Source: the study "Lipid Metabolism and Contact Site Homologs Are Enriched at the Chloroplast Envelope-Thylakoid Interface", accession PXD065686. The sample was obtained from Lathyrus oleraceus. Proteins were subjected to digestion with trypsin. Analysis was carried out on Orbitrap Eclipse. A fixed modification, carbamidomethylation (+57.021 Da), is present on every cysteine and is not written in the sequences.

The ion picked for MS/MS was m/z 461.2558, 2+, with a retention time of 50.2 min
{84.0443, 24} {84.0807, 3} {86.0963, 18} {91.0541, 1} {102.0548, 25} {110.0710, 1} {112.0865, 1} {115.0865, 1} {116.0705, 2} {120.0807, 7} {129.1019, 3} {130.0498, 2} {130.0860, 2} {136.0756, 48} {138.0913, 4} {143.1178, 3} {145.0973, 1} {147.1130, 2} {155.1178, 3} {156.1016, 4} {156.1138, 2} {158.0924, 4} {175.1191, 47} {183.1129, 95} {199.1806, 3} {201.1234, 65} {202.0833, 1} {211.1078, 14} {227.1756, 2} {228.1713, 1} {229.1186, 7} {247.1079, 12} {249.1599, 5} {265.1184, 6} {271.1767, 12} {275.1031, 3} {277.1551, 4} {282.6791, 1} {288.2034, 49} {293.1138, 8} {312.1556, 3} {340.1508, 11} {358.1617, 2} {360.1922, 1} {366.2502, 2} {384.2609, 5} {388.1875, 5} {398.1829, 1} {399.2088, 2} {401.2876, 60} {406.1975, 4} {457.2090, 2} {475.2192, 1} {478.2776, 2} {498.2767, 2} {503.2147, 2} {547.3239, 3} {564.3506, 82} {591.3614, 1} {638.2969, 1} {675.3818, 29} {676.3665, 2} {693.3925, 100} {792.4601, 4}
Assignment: EVEYLLR
Probability correct: 99%
Could also be: -
Modified residues: none
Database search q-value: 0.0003
Neutral mass: 920.497 Da
Order taken from the database: none
Fragment assignments:
immonium E-18 84.04
immonium L/I 86.10
a(1) 102.05
immonium R-17 112.09
immonium Y 136.08
y(1)-17 158.09
y(1) 175.12
int(LL-28) 199.18
a(2) 201.12
b(2)-18 211.11
int(LL) 227.18
b(2) 229.12
int(YL-28) 249.16
int(EY-28) 265.12
y(2)-17 271.18
int(EY-18) 275.10
int(YL) 277.16
y(4)(2+) 282.68
y(2) 288.20
int(EY) 293.11
b(3)-18 340.15
b(3) 358.16
y(3)-17 384.26
int(EYL-18) 388.19
y(3) 401.29
int(EYL) 406.20
b(4)-18 503.21
y(4)-17 547.32
y(4) 564.35
y(5)-18 675.38
y(5)-17 676.37
y(5) 693.39
y(6) 792.46